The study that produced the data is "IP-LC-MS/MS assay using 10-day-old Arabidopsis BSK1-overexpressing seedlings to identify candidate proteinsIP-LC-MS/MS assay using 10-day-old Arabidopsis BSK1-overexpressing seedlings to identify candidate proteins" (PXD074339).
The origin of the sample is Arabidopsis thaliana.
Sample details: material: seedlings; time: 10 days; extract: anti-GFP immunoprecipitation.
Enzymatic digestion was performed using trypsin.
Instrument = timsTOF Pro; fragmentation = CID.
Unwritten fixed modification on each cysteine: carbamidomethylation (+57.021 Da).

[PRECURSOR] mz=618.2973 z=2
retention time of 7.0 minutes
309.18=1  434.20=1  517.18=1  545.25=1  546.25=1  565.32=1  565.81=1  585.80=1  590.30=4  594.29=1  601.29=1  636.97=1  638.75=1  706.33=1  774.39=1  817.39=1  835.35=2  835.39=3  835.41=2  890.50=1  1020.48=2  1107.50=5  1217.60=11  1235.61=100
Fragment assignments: y6 706.33, y7 835.39, y9 1020.48, y10 1107.50, y10-18^2 545.25
Ranked matches:
1. KSGQEDSELSR (90%)
Mass error: +0.9 ppm
Explained intensity: 9%
Bond coverage: 4 of 10
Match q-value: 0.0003
Residues the ladder does not order: G3-Q4, D6-R11